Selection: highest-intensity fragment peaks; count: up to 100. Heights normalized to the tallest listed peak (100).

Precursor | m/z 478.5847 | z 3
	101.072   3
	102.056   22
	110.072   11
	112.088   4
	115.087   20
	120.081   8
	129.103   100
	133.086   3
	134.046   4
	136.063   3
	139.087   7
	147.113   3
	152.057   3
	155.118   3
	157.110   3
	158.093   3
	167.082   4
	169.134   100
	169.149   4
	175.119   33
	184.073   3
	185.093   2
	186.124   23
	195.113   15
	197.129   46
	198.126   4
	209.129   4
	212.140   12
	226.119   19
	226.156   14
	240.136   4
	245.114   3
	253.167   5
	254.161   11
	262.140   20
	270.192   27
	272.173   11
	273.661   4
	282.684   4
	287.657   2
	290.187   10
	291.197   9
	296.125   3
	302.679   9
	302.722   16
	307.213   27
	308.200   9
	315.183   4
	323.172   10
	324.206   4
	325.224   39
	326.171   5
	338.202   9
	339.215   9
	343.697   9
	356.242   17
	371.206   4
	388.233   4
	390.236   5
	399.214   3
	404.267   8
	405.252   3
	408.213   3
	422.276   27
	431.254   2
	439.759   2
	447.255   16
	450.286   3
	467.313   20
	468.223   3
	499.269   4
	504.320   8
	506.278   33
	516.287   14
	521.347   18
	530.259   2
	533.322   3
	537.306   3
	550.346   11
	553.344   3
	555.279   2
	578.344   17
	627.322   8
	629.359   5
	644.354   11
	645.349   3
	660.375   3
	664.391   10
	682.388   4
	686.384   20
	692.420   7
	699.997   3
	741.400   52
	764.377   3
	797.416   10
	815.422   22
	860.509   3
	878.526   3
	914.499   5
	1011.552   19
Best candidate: KPVPVEGS[Phospho]LGKKD
Reliability: 99%
PTMs: phosphorylation on S8; Elemental formula: C60H105N16O22P; Intensity explained: 30%; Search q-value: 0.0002; Protein match: Amino acid permease (NCU05776, V5IKP7); Position in protein: 549-561; Measured neutral mass: 1432.732 Da
Peak identities: 134.046 -> y1 | 262.140 -> y2 | 390.236 -> y3 | 447.255 -> y4 | 226.156 -> b2 | 325.224 -> b3 | 422.276 -> b4 | 521.347 -> b5 | 245.114 -> y2-NH3 | 629.359 -> y6-H3PO4 | 315.183 -> y6-H3PO4^2+ | 686.384 -> y7-H3PO4 | 343.697 -> y7-H3PO4^2+ | 815.422 -> y8-H3PO4 | 408.213 -> y8-H3PO4^2+ | 914.499 -> y9-H3PO4 | 1011.552 -> y10-H3PO4 | 506.278 -> y10-H3PO4^2+ | 209.129 -> b2-NH3 | 307.213 -> b3-H2O | 308.200 -> b3-NH3 | 404.267 -> b4-H2O | 405.252 -> b4-NH3 | 504.320 -> b5-NH3 | 326.171 -> PVE internal | 102.056 -> immonium E

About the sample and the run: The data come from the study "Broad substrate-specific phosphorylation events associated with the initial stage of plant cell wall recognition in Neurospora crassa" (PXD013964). Species of origin: Neurospora crassa. Mycelia lysed, reduced, alkylated, trypsin digested, C18 desalted; 200 µg peptides enriched for phosphopeptides by Fe3+-NTA IMAC; label-free LC-MS/MS on Q Exactive (HF) for global and phospho-proteome. Sample details: strain: FGSC 2489; genotype: wild type; medium: Vogel's salts, pre-grown on 2% sucrose; treatment: D-galacturonic acid + L-rhamnose; dose: 1 mM each; time: 2 minute; extract: IMAC phosphopeptide enrichment. Protein digestion was performed with trypsin.